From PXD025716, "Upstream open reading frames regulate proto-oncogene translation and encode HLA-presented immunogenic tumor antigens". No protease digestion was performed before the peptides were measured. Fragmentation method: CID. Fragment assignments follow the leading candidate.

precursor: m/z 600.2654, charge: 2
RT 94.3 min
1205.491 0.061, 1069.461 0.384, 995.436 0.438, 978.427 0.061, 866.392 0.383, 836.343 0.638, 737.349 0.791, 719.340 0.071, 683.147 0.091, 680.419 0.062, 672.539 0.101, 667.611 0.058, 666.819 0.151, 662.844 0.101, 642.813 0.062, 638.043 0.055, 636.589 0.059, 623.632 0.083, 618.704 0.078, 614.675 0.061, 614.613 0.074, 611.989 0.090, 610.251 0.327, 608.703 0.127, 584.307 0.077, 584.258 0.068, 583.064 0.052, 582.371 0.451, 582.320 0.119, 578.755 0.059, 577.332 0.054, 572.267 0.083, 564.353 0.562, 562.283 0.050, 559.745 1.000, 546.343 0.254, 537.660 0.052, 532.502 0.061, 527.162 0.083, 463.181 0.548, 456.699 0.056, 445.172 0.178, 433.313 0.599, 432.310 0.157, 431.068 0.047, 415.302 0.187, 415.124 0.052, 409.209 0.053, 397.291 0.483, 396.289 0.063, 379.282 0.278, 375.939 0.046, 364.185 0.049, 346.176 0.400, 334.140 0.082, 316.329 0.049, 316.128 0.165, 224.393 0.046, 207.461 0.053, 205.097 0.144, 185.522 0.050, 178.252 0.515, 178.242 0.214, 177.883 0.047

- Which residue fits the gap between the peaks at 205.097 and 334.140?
  A residue mass of 129.043, that of glutamate (E), matches the observed gap of 129.043.

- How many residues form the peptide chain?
  9 residues in total.

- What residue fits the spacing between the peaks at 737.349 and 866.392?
  The observed gap, 129.043, agrees with the residue mass of glutamate (E), 129.043.

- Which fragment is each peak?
  y1 +W 205.097, y2 +E 334.140, y3 +E 463.181, y4 +F 610.251, y6 +PE 836.343, b3 +YSL 364.185, b6 +PEF 737.349, b7 +E 866.392, b8 +E 995.436, y2-H2O 316.128, y3-H2O 445.172, b3-H2O 346.176, b5-H2O 572.267, b6-H2O 719.340

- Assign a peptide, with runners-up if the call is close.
  1. YSLPEFEEW, 0.99

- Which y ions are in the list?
  y1, y2, y3, y4 and y6.

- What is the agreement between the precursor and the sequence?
  Calc. m/z 600.2664, error -1.7 ppm.

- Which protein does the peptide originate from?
  DNA topoisomerase 2-alpha (TOP2A, P11388), residues 590 to 598.

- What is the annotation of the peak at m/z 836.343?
  m/z 836.343: y6, the last 6 residues (PEFEEW), charge 1+.